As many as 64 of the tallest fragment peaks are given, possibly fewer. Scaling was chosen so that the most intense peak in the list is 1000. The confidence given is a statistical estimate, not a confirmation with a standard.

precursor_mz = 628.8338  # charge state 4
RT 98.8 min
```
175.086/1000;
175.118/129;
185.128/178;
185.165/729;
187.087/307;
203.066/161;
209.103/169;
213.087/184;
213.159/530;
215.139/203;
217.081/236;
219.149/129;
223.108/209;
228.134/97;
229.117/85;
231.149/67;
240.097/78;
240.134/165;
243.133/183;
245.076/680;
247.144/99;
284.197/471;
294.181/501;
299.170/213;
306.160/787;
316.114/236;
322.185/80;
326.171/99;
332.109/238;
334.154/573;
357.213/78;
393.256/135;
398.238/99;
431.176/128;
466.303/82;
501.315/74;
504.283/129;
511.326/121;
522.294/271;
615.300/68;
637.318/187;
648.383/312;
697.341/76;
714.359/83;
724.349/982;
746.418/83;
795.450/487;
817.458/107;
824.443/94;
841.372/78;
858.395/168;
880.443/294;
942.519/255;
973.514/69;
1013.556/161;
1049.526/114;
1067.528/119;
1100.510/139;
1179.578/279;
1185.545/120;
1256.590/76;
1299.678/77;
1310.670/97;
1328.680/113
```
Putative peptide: VIALNPDLVLAHASSMGVSDEVFK (high)
Modifications: none | Formula: C112H182N28O35S | Monoisotopic mass: 2511.3043 Da | Precursor mass error: +0.7 ppm | Explained intensity: 36% | Bonds covered: 10 of 23 | Protein match: Periplasmic binding family protein (BG04_4294, A0A0B6A8T1) | Residues: 114-137 | Observed mass: 2511.306 Da | Residues whose order the peaks leave open: V1-I2, L4-N5, P6-H12, S14-M16, G17-V18, E21-V22, F23-K24
Fragment matches: a2 at 185.165, b2 at 213.159, b3 at 284.197, y2 at 294.181, internal-ALN at 299.170, internal-LAH at 322.185, internal-PDL at 326.171, internal-SDE at 332.109, internal-VSDE at 431.176, y4-H2O at 504.283, b5 at 511.326, y4 at 522.294, y5 at 637.318, y6 at 724.349, y8 at 880.443, y20-H2O(2+) at 1049.526, y11 at 1185.545, y12 at 1256.590

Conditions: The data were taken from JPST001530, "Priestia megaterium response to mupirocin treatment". Sample source (organism): Priestia megaterium NBRC 15308 = ATCC 14581. Recorded for this sample: strain: NBRC 15308 (ATCC 14581). Enzymatic digestion was performed using trypsin. The mass spectrometer was Q Exactive.